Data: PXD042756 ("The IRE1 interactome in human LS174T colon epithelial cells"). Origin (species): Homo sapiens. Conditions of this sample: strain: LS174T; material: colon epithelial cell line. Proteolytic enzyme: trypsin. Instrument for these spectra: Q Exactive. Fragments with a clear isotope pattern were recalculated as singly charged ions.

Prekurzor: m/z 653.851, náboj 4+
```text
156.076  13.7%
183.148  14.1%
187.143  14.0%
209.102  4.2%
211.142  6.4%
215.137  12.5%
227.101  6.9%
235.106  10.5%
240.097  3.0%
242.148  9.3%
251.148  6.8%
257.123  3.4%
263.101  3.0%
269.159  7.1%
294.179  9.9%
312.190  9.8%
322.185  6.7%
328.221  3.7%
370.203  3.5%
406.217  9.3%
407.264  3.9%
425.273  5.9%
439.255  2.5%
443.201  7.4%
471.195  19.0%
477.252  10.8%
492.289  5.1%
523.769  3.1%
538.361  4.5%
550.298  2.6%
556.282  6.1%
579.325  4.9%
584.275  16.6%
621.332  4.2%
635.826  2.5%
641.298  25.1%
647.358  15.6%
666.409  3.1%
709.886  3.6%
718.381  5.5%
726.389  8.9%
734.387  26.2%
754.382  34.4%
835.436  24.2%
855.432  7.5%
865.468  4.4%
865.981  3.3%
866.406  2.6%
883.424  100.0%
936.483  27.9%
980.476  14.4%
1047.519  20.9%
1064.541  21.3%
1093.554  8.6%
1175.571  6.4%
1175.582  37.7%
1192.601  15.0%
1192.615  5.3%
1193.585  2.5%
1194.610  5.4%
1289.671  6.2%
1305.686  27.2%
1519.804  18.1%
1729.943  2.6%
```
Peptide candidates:
1) DFAHLGLEPITLLQQTTSGLAHLH (99%)
Modifications: none | Calculated mass: 2611.3758 Da | Bond coverage: 20 of 23 | Protein match: Serine/threonine-protein kinase/endoribonuclease IRE1 (ERN1, O75460) | Protein positions: 657-680 | Species: Homo sapiens | Cleavage: one end was not made by the enzyme | Order not fixed by the main ion series: D1-F2, A3-H4, G19-L20
Fragment ions:
mz,ion
883.424,b8
1175.582,y11-17
754.382,b7
936.483,y9
1305.686,y12
734.387,y7
641.298,b6
835.436,y8
1064.541,y10
1047.519,y10-17
471.195,b4
1519.804,y14
584.275,b5
647.358,y6
1192.601,y11
980.476,b9
183.148,PI-28 internal
187.143,IT-28 internal
156.076,y1
215.137,IT internal
477.252,y4
235.106,a2
294.179,PIT-18 internal
312.190,PIT internal
406.217,y3
242.148,LQ internal
726.389,a7
1093.554,b10
855.432,a8
443.201,a4
269.159,y2
227.101,EP internal
251.148,y2-18
322.185,AHL internal
211.142,PI internal
1289.671,b12-18
556.282,a5
425.273,PITL internal
1194.610,b11
209.102,AH internal
328.221,ITL internal
709.886,y13^2+
370.203,LQQ internal
257.123,QQ internal
523.769,y10-18^2+
666.409,PITLLQ internal
263.101,b2
1729.943,y16